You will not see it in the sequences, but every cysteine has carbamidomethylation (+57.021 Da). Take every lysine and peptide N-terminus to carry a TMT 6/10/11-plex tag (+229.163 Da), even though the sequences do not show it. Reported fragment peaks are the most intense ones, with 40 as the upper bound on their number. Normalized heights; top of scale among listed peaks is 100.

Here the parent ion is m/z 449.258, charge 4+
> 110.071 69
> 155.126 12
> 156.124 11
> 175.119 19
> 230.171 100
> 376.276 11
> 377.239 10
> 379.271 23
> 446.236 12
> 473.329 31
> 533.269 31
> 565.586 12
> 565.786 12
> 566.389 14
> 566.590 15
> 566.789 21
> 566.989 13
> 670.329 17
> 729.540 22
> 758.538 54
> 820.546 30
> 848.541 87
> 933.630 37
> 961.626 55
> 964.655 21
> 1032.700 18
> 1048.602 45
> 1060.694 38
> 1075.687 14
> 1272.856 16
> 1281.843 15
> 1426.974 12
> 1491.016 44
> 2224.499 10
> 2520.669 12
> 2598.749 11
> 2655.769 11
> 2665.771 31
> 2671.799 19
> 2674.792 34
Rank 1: FNKIVHSSM(ox)TR (99%)
Explained intensity: 49%
Backbone bonds with an ion: 5 of 10
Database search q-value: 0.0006
Protein: Serine/threonine-protein phosphatase PGAM5, mitochondrial (PGAM5, Q96HS1)
Species: Homo sapiens
Precursor neutral mass: 1793.003 Da
Stretches of unproven order: N2-K3, H6-T10
Peaks accounted for:
imm. H: 110.071
y1: 175.119
tag ion: 230.171
b1: 377.239
y4-64: 446.236
y5-64: 533.269
y6-64: 670.329
a3: 820.546
b3: 848.541
a4: 933.630
b4: 961.626
a5: 1032.700
b5: 1060.694

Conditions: The sample is from Homo sapiens. Sample conditions: strain: iPSC line with NKX2-1 GFP and SFTPC tdTomato reporters; material: iPSC-derived alveolar epithelial type 2 cells; genotype: doxycycline-inducible KRAS G12D in AAVS1; extract: whole proteome; tmt mix: doxycycline vs vehicle. The sample was digested using trypsin. Measurements were performed with Q Exactive HF-X as the instrument. Note that fragments of known charge are reported as if singly charged.